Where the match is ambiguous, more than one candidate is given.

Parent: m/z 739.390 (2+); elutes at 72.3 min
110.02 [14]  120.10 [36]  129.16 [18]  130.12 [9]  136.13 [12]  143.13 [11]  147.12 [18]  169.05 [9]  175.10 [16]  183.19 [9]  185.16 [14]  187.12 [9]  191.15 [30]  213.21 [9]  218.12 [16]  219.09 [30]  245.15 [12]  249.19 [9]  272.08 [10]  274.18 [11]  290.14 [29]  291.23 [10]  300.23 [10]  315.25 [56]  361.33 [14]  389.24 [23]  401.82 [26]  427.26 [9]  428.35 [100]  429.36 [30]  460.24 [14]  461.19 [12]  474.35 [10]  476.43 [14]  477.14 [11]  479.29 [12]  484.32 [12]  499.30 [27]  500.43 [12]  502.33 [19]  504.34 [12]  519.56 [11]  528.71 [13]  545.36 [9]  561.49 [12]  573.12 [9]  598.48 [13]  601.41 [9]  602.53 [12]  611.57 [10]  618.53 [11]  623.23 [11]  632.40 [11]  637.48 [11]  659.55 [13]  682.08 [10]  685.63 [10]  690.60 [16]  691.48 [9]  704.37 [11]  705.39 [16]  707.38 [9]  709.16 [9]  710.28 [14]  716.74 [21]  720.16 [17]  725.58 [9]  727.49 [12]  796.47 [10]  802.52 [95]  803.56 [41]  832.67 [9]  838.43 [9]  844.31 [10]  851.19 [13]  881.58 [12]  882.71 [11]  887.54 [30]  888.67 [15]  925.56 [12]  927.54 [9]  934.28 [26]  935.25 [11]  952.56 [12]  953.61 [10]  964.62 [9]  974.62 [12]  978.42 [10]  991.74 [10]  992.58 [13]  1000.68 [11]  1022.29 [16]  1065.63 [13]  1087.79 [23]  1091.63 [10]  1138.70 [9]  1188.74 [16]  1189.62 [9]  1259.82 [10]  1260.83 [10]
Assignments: 147.12 -> y1 +K; 218.12 -> y2 +A; 315.25 -> y3 +P; 428.35 -> y4 +L; 598.48 -> y6 +GL; 727.49 -> y7 +E; 887.54 -> y8 +C(cam); 1000.68 -> y9 +L; 1188.74 -> y11 +TS; 1259.82 -> y12 +A; 219.09 -> b2 +AF; 290.14 -> b3 +A; 129.16 -> y1-H2O; 460.24 -> b5-H2O; 191.15 -> a2; 120.10 -> imm(F); 429.36 -> y4 isotope; 888.67 -> y8 isotope; 1189.62 -> y11 isotope
Interpretation: AFATSLC(cam)EGLLPAK [secure, 99%]
Formula: C66H108N16O20S; Share of listed intensity explained: 31%; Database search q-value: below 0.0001; Protein match: Transmembrane protein (TGME49_206540, S8F8P1); Order not fixed by the main ion series: A1-F2, T4-S5, G9-L10

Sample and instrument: Organism of origin: Toxoplasma gondii. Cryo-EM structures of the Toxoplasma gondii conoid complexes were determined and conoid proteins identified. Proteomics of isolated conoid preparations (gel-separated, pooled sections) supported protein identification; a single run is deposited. Proteolytic enzyme: trypsin. The instrument used was Orbitrap Eclipse. Fragment m/z values are accurate only to about 0.5.